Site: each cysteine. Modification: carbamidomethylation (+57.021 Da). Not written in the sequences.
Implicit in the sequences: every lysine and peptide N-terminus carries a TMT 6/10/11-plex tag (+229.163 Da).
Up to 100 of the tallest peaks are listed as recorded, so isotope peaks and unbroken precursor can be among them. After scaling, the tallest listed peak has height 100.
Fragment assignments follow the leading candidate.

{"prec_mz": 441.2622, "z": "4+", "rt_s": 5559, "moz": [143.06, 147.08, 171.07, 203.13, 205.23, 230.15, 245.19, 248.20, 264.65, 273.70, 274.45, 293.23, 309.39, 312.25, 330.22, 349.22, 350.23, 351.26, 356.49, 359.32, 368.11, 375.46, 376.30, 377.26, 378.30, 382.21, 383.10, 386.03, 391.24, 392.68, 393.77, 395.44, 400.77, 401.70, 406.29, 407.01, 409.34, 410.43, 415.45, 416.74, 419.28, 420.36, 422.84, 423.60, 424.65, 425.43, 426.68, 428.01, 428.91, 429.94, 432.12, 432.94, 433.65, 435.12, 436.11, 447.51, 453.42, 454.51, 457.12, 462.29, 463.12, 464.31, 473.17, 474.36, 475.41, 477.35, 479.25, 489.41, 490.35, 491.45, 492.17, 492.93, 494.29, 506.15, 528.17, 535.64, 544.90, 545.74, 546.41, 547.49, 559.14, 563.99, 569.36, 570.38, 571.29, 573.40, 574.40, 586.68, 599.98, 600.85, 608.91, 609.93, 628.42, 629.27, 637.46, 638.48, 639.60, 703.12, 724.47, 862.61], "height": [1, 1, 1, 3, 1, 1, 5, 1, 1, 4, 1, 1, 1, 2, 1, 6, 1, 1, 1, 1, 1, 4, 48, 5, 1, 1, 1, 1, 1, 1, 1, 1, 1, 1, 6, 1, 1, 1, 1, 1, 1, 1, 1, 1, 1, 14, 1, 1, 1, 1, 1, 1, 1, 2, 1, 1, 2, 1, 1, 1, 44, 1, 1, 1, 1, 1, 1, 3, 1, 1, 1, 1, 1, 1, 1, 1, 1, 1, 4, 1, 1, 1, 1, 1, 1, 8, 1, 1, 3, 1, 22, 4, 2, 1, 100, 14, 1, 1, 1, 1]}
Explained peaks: 245.19 is y2++, 273.70 is y3++, 376.30 is y1, 377.26 is y1 13C, 489.41 is y2, 490.35 is y2 13C, 546.41 is y3, 547.49 is y3 13C, 573.40 is b9++, 599.98 is b10-H2O++, 608.91 is b10++, 628.42 is b11-H2O++, 637.46 is b11++
Suggested sequence: LPEGHVPEGAGLK (prob. 98%)
Mods: only the fixed ones; Intensity explained: 59%; Bonds covered: 4 of 12; Species: Homo sapiens; Order not shown by the fragments: L1-G9

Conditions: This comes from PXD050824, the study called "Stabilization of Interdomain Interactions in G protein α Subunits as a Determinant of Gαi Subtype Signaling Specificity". Source species: Homo sapiens. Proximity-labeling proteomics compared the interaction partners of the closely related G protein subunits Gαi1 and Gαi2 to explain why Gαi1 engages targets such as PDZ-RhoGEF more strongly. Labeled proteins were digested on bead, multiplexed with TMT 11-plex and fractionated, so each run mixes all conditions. Proteins were cut into peptides with trypsin. Fragmentation was carried out by CID, with Orbitrap Fusion as the instrument. Low-resolution MS/MS; allow 0.5 m/z on fragment masses.